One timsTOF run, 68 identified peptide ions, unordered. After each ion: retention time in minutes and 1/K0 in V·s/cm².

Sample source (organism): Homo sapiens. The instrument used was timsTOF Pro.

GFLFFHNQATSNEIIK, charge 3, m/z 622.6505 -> 1/K0 0.853, RT 67.0 min
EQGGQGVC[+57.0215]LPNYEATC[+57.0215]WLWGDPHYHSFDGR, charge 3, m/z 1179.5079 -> 1/K0 1.102, RT 80.8 min
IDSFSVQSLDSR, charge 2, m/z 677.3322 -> 1/K0 0.975, RT 54.2 min
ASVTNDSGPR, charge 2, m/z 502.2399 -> 1/K0 0.804, RT 11.3 min
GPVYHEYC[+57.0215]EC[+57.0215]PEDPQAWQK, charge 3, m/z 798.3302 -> 1/K0 0.922, RT 45.0 min
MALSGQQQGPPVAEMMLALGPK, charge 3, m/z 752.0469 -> 1/K0 0.998, RT 91.6 min
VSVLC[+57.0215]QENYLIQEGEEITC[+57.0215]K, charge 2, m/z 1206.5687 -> 1/K0 1.307, RT 82.0 min
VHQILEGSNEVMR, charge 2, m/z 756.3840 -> 1/K0 1.022, RT 36.5 min
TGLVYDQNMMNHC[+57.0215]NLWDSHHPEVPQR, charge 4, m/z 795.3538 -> 1/K0 1.010, RT 56.7 min
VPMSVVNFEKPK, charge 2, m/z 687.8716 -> 1/K0 1.042, RT 45.5 min
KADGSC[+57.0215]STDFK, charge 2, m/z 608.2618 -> 1/K0 0.904, RT 7.8 min
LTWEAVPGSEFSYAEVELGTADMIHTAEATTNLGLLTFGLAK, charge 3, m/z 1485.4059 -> 1/K0 1.292, RT 114.1 min
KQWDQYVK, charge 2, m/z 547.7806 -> 1/K0 0.886, RT 28.8 min
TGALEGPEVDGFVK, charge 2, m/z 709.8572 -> 1/K0 0.980, RT 53.9 min
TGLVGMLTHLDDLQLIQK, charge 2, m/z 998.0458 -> 1/K0 1.233, RT 93.5 min
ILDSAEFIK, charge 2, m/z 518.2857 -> 1/K0 0.862, RT 54.3 min
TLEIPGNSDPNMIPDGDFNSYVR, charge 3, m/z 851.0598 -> 1/K0 0.950, RT 80.0 min
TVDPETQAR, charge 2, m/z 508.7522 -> 1/K0 0.848, RT 18.2 min
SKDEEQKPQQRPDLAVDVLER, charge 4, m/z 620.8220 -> 1/K0 0.906, RT 42.3 min
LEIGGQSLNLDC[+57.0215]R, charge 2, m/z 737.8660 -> 1/K0 1.023, RT 60.2 min
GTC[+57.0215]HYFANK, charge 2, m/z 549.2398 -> 1/K0 0.862, RT 13.8 min
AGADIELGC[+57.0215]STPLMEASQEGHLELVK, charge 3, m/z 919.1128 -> 1/K0 1.121, RT 75.8 min
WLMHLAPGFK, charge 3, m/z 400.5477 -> 1/K0 0.810, RT 61.6 min
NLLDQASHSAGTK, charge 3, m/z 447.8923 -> 1/K0 0.773, RT 32.1 min
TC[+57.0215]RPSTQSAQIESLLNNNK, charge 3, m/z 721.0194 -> 1/K0 0.919, RT 47.7 min
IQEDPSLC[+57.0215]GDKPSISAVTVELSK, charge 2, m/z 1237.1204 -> 1/K0 1.309, RT 63.9 min
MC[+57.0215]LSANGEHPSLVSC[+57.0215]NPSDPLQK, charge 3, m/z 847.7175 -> 1/K0 0.962, RT 54.2 min
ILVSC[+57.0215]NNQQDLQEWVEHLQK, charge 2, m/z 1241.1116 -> 1/K0 1.307, RT 74.2 min
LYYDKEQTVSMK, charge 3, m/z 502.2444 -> 1/K0 0.810, RT 34.4 min
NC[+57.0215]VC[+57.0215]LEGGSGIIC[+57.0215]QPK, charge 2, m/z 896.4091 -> 1/K0 1.110, RT 50.1 min
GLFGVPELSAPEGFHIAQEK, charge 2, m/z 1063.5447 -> 1/K0 1.316, RT 82.3 min
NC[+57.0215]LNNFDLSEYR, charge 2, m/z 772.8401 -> 1/K0 1.032, RT 58.6 min
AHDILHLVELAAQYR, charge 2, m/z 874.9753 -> 1/K0 1.151, RT 76.3 min
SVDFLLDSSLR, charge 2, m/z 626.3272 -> 1/K0 0.956, RT 73.2 min
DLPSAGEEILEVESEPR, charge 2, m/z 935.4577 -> 1/K0 1.153, RT 75.6 min
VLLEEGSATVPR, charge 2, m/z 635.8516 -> 1/K0 0.958, RT 45.4 min
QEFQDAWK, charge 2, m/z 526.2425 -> 1/K0 0.851, RT 39.3 min
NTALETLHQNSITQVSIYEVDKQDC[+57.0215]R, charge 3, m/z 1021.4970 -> 1/K0 1.117, RT 60.5 min
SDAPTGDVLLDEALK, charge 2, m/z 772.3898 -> 1/K0 1.030, RT 69.9 min
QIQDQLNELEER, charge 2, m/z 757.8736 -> 1/K0 1.022, RT 51.3 min
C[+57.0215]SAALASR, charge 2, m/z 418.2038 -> 1/K0 0.775, RT 11.7 min
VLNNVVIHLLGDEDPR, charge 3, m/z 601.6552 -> 1/K0 0.869, RT 72.2 min
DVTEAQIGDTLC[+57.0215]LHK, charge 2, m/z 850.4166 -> 1/K0 1.149, RT 54.5 min
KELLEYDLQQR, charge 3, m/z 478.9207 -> 1/K0 0.795, RT 43.6 min
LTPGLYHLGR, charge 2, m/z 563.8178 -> 1/K0 0.937, RT 41.2 min
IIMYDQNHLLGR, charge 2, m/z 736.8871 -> 1/K0 1.045, RT 51.7 min
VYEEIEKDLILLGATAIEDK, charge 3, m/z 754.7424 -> 1/K0 0.912, RT 101.6 min
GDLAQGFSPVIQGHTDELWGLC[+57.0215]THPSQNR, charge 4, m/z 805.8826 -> 1/K0 1.001, RT 74.6 min
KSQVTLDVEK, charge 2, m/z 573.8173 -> 1/K0 0.890, RT 24.8 min
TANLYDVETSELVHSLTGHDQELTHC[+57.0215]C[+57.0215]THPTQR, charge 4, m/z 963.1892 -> 1/K0 1.119, RT 66.1 min
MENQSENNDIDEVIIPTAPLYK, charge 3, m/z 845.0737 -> 1/K0 1.052, RT 78.8 min
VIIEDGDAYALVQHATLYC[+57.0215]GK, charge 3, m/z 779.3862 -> 1/K0 1.032, RT 74.5 min
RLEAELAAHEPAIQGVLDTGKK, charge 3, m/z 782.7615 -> 1/K0 1.048, RT 53.1 min
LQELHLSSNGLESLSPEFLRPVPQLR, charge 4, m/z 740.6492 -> 1/K0 0.989, RT 83.9 min
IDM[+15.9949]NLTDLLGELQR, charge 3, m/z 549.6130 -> 1/K0 0.831, RT 89.4 min
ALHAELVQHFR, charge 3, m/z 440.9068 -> 1/K0 0.789, RT 34.6 min
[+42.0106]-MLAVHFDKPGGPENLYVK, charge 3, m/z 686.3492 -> 1/K0 0.902, RT 72.0 min
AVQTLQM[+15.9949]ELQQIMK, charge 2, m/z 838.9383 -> 1/K0 1.111, RT 81.4 min
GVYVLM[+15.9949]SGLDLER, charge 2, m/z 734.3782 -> 1/K0 1.030, RT 67.1 min
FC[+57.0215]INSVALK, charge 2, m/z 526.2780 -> 1/K0 0.885, RT 53.6 min
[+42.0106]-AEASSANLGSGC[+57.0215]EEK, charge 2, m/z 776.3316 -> 1/K0 1.062, RT 34.8 min
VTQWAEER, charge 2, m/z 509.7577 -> 1/K0 0.850, RT 27.1 min
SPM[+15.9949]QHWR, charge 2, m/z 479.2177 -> 1/K0 0.816, RT 3.8 min
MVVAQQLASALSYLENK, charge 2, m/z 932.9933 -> 1/K0 1.162, RT 98.3 min
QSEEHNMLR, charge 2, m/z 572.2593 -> 1/K0 0.896, RT 14.1 min
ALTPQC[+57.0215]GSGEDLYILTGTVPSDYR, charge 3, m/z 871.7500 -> 1/K0 1.069, RT 80.3 min
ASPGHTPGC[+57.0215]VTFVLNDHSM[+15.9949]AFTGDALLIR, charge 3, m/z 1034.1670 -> 1/K0 1.092, RT 75.1 min
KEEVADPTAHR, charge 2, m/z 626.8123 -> 1/K0 0.902, RT 11.6 min